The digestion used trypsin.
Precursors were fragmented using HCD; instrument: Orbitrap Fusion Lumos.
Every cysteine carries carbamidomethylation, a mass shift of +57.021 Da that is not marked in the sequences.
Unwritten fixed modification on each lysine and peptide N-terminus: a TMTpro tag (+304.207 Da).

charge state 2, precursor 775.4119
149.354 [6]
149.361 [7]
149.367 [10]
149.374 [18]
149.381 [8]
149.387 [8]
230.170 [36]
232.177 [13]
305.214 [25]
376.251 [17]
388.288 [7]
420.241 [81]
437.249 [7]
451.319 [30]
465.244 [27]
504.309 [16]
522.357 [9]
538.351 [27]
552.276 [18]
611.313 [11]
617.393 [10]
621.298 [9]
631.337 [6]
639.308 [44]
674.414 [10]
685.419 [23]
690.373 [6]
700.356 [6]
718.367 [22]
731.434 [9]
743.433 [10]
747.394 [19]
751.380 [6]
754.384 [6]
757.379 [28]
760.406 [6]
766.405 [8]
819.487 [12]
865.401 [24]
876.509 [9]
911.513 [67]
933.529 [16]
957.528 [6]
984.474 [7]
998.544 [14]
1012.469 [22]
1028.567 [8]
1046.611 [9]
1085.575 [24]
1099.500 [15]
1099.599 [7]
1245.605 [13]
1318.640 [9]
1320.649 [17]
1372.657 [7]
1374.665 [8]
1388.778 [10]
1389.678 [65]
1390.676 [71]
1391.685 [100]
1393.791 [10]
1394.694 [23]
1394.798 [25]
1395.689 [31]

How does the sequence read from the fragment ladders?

The precursor has m/z 775.4119 and charge 2+, which gives a neutral mass of 1548.809 Da.

The y series goes from the C-terminus, and its starting value is water plus a proton (19.018):
y1 451.319: +432.301 = K(+304.21)
y2 538.351: +87.032 = S
y3 685.419: +147.068 = F
y5 911.513: +226.094 = perhaps E + P (order unknown)
y6 998.544: +87.031 = S
y7 1085.575: +87.031 = S
Taking the last y ion from MH+ leaves 464.24 = C(+57.02) with the terminal +304.21

The b ladder begins at 1.007 (a proton) and is read from the N-terminus:
b1 465.244: +464.237 = C(+57.02) with the terminal +304.21
b2 552.276: +87.032 = S
b3 639.308: +87.032 = S
b5 865.401: +226.093 = perhaps E + P (order unknown)
b6 1012.469: +147.068 = F
b7 1099.500: +87.031 = S
The gap from the last b ion to the whole peptide (MH+, less water) is 432.31, which corresponds to K(+304.21)

Reading, N- to C-terminus: CSS[226.093]FSK (unresolved stretches are given as masses).

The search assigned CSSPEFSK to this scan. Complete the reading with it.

PE weighs 226.095, for the gap of 226.093.
Peptide mass: 1548.810 Da (calculated).

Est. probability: 0.99
Annotated peaks: 911.51 (y5), 639.31 (b3), 451.32 (y1), 465.24 (b1), 538.35 (y2), 305.21 (whole tag), 1085.58 (y7), 865.40 (b5), 685.42 (y3), 1012.47 (b6), 552.28 (b2), 1099.50 (b7), 998.54 (y6), 611.31 (a3), 621.30 (b3-H2O), 766.41 (precursor-H2O++), 437.25 (a1), 984.47 (a6)